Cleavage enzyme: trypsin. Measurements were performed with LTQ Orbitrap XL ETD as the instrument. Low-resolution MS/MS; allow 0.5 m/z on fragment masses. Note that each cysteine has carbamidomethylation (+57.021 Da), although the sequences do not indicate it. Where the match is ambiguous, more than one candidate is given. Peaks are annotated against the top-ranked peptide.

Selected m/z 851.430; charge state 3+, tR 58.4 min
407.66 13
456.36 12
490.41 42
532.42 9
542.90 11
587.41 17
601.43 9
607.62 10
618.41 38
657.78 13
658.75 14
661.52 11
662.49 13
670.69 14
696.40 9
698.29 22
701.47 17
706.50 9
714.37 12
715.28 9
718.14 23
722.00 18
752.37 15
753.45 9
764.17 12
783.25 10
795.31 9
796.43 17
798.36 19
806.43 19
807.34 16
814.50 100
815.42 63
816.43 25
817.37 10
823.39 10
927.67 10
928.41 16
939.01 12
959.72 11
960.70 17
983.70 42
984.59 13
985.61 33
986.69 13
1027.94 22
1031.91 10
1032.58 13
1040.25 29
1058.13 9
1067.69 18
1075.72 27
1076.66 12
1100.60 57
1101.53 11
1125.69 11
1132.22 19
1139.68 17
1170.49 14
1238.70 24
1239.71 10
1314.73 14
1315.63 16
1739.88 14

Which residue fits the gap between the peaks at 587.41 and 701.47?
The residue mass of asparagine (N) is 114.04, which matches the gap of 114.06.

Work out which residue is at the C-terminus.
R = arginine.

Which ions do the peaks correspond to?
m/z 456.36: b5-H2O
m/z 490.41: y4
m/z 587.41: b6
m/z 607.62: y11 2+
m/z 618.41: y5
m/z 657.78: y12 2+
m/z 661.52: b13-H2O 2+
m/z 670.69: b13 2+
m/z 701.47: b7
m/z 718.14: b14-H2O 2+
m/z 764.17: y14 2+
m/z 814.50: y7
m/z 928.41: y8
m/z 983.70: y18 2+
m/z 985.61: y9
m/z 986.69: y9 isotope
m/z 1040.25: y19 2+
m/z 1075.72: y20 2+
m/z 1100.60: y10
m/z 1101.53: y10 isotope
m/z 1132.22: y21 2+
m/z 1139.68: b11
m/z 1238.70: b12
m/z 1239.71: b12 isotope
m/z 1314.73: y12

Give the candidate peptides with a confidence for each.
SMAIAINNPNLVTIDGNPVQGEER (prob. 0.99)